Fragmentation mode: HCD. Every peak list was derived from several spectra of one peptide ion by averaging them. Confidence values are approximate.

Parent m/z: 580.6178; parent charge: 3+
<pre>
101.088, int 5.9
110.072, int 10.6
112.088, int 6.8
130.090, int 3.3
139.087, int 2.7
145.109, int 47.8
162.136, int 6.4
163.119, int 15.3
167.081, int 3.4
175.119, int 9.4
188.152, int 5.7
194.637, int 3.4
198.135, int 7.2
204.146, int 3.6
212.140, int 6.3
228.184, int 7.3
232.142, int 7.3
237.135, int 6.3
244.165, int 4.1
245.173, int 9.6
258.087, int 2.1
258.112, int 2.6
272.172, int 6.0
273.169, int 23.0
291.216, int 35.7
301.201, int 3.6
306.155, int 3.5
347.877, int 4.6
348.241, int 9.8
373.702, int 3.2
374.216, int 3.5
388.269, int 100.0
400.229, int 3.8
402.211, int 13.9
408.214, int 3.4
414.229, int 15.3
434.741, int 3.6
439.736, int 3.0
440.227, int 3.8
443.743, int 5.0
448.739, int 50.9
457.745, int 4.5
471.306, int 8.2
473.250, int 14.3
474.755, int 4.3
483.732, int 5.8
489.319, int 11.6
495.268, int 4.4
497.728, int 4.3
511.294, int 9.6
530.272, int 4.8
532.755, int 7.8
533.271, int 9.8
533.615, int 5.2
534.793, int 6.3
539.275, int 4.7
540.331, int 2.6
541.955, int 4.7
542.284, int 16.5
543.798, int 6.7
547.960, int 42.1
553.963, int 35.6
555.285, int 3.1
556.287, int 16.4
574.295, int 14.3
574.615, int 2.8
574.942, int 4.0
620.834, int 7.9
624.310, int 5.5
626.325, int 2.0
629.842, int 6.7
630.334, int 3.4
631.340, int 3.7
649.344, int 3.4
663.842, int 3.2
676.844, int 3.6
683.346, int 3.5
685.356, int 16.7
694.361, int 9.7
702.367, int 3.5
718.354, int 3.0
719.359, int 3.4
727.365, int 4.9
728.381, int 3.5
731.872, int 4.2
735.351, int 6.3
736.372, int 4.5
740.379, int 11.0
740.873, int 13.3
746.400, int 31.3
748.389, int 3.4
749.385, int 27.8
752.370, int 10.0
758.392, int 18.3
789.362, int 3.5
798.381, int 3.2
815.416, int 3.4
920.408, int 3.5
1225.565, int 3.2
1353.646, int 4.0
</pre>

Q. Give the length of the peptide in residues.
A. Its length is 12 residues.

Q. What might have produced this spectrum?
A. (+144.10)-QEATPRS(+79.97)PC(+57.02)TPK(+144.10)
Probability: 0.99
Not ruled out: none in contention

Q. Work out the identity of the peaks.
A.
112.088 imm(R-NH3)
145.109 tag ion
194.637 y2^2
245.173 a1
258.087 int(PC(+57.02))
273.169 b1
291.216 y1
373.702 y5^2
374.216 a2
388.269 y2
402.211 b2
408.214 y6-H3PO4^2
414.229 b6^2
448.739 b7-H3PO4^2
471.306 y3-H2O
473.250 b3
489.319 y3
497.728 b7^2
534.793 y8-H3PO4^2
547.960 precursor-H3PO4^3
556.287 b4-H2O
574.295 b4
574.615 precursor-H2O^3
574.942 precursor-NH3^3
620.834 y10-H3PO4^2
631.340 y4-H2O
649.344 y4
685.356 y11-H3PO4^2
728.381 y5-H2O
746.400 y5
815.416 y6-H3PO4

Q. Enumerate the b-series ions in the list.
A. b1, b2, b3, b4, b6 and b7.

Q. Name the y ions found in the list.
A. y1, y2, y3, y4 and y5.

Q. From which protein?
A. Microtubule-associated protein 1A (Map1a, Q9QYR6), residues 1153 to 1164.